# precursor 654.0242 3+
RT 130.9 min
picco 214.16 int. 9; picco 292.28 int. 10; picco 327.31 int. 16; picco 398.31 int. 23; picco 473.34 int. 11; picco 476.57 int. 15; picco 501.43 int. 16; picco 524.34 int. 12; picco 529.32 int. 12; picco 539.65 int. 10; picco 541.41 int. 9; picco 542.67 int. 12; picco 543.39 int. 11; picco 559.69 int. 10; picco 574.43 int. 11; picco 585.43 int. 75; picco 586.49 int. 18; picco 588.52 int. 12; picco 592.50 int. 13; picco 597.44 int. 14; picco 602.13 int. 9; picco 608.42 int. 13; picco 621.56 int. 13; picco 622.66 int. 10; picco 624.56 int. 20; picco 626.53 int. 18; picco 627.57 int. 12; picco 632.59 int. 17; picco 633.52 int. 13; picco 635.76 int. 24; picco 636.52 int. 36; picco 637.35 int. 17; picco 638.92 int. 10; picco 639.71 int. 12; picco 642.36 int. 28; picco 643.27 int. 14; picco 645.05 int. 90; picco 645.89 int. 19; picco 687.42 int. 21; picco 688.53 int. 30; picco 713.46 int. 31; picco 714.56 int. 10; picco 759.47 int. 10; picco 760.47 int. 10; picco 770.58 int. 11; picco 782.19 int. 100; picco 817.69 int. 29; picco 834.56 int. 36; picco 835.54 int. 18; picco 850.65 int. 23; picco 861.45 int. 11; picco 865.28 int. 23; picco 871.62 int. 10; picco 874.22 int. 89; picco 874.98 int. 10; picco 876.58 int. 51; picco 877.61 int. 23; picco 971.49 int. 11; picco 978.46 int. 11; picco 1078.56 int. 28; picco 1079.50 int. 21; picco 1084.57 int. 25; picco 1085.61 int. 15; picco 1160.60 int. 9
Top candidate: [Carbamidomethyl]-GVLAPLTM[Oxidation]DIYQPILSR (leaning, 70%)
Precursor neutral mass: 1959.051 Da
Ion assignments:
picco 214.16 int. 9 = b2; picco 292.28 int. 10 = ?; picco 327.31 int. 16 = b3; picco 398.31 int. 23 = b4; picco 473.34 int. 11 = ?; picco 476.57 int. 15 = ?; picco 501.43 int. 16 = ?; picco 524.34 int. 12 = ?; picco 529.32 int. 12 = ?; picco 539.65 int. 10 = ?; picco 541.41 int. 9 = ?; picco 542.67 int. 12 = ?; picco 543.39 int. 11 = ?; picco 559.69 int. 10 = ?; picco 574.43 int. 11 = ?; picco 585.43 int. 75 = y5; picco 586.49 int. 18 = y5 13C; picco 588.52 int. 12 = ?; picco 592.50 int. 13 = ?; picco 597.44 int. 14 = ?; picco 602.13 int. 9 = ?; picco 608.42 int. 13 = b6; picco 621.56 int. 13 = ?; picco 622.66 int. 10 = ?; picco 624.56 int. 20 = b11^2+; picco 626.53 int. 18 = y10^2+; picco 627.57 int. 12 = ?; picco 632.59 int. 17 = ?; picco 633.52 int. 13 = ?; picco 635.76 int. 24 = ?; picco 636.52 int. 36 = ?; picco 637.35 int. 17 = ?; picco 638.92 int. 10 = ?; picco 639.71 int. 12 = ?; picco 642.36 int. 28 = ?; picco 643.27 int. 14 = ?; picco 645.05 int. 90 = ?; picco 645.89 int. 19 = ?; picco 687.42 int. 21 = ?; picco 688.53 int. 30 = b12^2+; picco 713.46 int. 31 = y6; picco 714.56 int. 10 = y6 13C; picco 759.47 int. 10 = ?; picco 760.47 int. 10 = ?; picco 770.58 int. 11 = ?; picco 782.19 int. 100 = y13^2+; picco 817.69 int. 29 = y14^2+; picco 834.56 int. 36 = ?; picco 835.54 int. 18 = ?; picco 850.65 int. 23 = ?; picco 861.45 int. 11 = ?; picco 865.28 int. 23 = ?; picco 871.62 int. 10 = ?; picco 874.22 int. 89 = y15^2+; picco 874.98 int. 10 = ?; picco 876.58 int. 51 = y7; picco 877.61 int. 23 = y7 13C; picco 971.49 int. 11 = b9; picco 978.46 int. 11 = ?; picco 1078.56 int. 28 = ?; picco 1079.50 int. 21 = ?; picco 1084.57 int. 25 = b10; picco 1085.61 int. 15 = b10 13C; picco 1160.60 int. 9 = ?

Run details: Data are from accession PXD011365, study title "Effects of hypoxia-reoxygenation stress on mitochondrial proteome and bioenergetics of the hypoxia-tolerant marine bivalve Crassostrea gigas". This one is from Magallana gigas. The peptides result from digestion with trypsin. MS/MS fragmentation: CID. Fragment m/z values are accurate only to about 0.5.